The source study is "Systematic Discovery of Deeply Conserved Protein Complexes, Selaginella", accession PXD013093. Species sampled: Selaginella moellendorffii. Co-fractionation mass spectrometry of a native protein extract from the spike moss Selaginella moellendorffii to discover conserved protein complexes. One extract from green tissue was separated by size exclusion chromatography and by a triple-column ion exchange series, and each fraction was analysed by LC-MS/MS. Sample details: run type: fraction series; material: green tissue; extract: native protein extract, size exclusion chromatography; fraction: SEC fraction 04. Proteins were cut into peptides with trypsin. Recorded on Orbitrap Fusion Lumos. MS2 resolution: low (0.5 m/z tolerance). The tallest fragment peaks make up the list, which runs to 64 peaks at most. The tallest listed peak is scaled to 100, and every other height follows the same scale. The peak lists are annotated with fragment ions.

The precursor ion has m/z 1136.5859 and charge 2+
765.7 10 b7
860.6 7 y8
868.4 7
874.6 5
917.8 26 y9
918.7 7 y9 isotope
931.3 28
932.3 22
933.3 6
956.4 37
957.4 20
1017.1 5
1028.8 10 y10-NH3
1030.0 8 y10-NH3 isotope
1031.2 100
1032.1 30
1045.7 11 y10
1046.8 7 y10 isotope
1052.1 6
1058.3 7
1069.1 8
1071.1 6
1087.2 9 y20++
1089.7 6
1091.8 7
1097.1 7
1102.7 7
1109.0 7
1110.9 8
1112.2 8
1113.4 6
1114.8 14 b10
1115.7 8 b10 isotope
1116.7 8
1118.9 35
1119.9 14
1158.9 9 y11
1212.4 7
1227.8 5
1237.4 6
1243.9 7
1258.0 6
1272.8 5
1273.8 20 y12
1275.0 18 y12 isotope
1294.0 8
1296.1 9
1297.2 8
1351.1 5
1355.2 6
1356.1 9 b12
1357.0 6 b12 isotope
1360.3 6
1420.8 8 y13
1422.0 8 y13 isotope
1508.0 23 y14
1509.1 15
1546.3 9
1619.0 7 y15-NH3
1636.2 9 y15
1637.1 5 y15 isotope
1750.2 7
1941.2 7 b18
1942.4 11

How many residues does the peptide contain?
Number of residues: 21.

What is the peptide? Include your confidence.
{"VPVVELQSFDLQGGGEWVGQK": 0.99}

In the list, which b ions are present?
b7, b10, b12 and b18.

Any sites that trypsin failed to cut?
No.

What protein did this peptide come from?
AAA+ ATPase domain-containing protein (SELMODRAFT_93405, D8RH89), residues 392 to 412 (not unique: other genes encoding it, 1).